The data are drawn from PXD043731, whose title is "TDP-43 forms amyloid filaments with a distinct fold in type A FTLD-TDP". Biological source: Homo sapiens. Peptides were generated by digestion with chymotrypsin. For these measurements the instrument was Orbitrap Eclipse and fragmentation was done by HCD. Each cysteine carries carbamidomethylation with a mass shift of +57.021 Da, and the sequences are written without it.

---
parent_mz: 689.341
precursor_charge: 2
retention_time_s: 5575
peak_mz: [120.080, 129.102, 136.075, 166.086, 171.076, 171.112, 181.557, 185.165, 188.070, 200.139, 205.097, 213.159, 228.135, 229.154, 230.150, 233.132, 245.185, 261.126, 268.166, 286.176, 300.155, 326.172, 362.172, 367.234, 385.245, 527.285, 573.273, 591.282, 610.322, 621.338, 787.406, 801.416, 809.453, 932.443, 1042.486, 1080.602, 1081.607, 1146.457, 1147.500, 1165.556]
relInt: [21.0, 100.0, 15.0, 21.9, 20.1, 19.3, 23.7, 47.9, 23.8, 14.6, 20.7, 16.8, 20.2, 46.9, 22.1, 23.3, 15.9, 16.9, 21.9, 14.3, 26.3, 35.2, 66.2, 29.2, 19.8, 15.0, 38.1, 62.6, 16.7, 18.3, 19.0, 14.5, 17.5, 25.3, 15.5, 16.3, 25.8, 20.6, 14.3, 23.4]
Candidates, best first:
1. M(+15.99)ITGTAPLDGCIL 0.90
Modified residues: oxidation on M1; Calculated mass: 1376.6680 Da; Bond coverage: 5 of 12; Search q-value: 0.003; Taxon: Homo sapiens; Precursor neutral mass: 1376.667 Da; Order not shown by the fragments: M1-I2, G4-A6, P7-L8, D9-C11
Matched peaks:
y(2) +IL: 245.185
y(7): 787.406
b(2) +M(+15.99)I: 261.126
b(3) +T: 362.172
b(6) +GTA: 591.282
b(8) +PL: 801.416
b(6)-CH4SO: 527.285
b(6)-H2O: 573.273
a(2): 233.132
internal PLD: 326.172